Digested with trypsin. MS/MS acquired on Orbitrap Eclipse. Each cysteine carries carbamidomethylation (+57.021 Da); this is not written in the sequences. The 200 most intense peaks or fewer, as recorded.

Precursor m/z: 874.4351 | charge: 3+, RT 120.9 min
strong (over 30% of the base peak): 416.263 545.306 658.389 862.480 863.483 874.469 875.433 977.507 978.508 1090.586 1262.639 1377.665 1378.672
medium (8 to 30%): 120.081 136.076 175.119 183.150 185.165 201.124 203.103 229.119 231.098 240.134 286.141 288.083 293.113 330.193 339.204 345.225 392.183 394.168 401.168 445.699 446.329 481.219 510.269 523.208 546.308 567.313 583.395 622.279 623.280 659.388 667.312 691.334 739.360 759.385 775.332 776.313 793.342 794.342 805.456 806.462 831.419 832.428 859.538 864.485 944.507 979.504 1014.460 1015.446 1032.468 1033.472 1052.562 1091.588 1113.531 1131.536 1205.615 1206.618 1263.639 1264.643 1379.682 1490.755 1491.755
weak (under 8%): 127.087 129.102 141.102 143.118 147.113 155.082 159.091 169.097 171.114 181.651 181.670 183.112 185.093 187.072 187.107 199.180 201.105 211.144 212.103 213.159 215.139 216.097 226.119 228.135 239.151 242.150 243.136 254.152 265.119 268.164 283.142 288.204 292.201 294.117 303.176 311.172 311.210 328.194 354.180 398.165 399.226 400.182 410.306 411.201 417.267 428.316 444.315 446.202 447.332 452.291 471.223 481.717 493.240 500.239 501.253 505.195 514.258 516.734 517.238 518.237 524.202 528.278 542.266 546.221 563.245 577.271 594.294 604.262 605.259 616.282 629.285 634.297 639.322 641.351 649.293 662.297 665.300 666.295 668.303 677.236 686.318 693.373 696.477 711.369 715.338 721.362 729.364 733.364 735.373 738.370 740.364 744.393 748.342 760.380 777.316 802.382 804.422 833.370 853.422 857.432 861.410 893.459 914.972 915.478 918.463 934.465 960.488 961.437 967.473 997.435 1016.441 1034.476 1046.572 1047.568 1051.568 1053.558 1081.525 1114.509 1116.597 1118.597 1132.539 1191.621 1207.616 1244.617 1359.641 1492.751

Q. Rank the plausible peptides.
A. TEYEVGNPAAVLDGDLDGFLEAGIR [0.90]

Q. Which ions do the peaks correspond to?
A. 120.081 imm(F), 136.076 imm(Y), 141.102 PA-CO internal, 143.118 AV-CO internal, 169.097 PA internal, 171.114 AV internal, 175.119 y_1, 185.165 VL-CO internal, 201.124 EV-CO internal, 203.103 a_2, 212.103 NP internal, 213.159 VL internal, 215.139 LE-CO internal, 229.119 EV internal, 231.098 b_2, 240.134 PAA internal, 242.150 AAV internal, 243.136 LE internal, 265.119 EY-CO internal, 283.142 NPA internal, 286.141 EVG internal, 288.083 DGD internal, 288.204 y_2, 293.113 EY internal, 294.117 EY internal 13C, 339.204 PAAV internal, 345.225 y_3, 354.180 NPAA internal, 392.183 YEV internal, 399.226 AVLD internal, 400.182 EVGN internal, 401.168 LDGD internal, 416.263 y_4, 417.267 y_4 13C, 452.291 PAAVL internal, 505.195 b_4-H2O, 523.208 b_4, 528.278 y_5-NH3, 545.306 y_5, 546.308 y_5 13C, 567.313 PAAVLD internal, 604.262 b_5-H2O, 622.279 b_5, 658.389 y_6, 659.388 y_6 13C, 775.332 b_7-H2O, 776.313 b_7-NH3, 777.316 b_7-NH3 13C, 793.342 b_7, 794.342 b_7 13C, 805.456 y_7, 806.462 y_7 13C, 862.480 y_8, 863.483 y_8 13C, 864.485 y_8 13C2, 914.972 y_18^2, 915.478 y_18^2 13C, 960.488 y_9-NH3, 961.437 b_9, 977.507 y_9, 978.508 y_9 13C, 979.504 y_9 13C2, 1014.460 b_10-H2O, 1015.446 b_10-NH3, 1016.441 b_10-NH3 13C, 1032.468 b_10, 1033.472 b_10 13C, 1034.476 b_10 13C2, 1090.586 y_10, 1091.588 y_10 13C, 1113.531 b_11-H2O, 1114.509 b_11-NH3, 1131.536 b_11, 1132.539 b_11 13C, 1205.615 y_11, 1206.618 y_11 13C, 1207.616 y_11 13C2, 1244.617 b_12, 1262.639 y_12, 1263.639 y_12 13C, 1264.643 y_12 13C2, 1359.641 b_13, 1377.665 y_13, 1378.672 y_13 13C, 1379.682 y_13 13C2, 1490.755 y_14, 1491.755 y_14 13C, 1492.751 y_14 13C2

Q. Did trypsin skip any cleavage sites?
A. There are none.

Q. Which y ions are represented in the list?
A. y1, y2, y3, y4, y5, y6, y7, y8, y9, y10, y11, y12, y13, y14 and y18.

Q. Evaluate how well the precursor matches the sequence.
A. Taking 874.4292 as the calculated m/z, the error equals +6.8 ppm.

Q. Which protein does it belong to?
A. Peptide chain release factor 2 (prfB, P9WHG1), residues 339 to 363.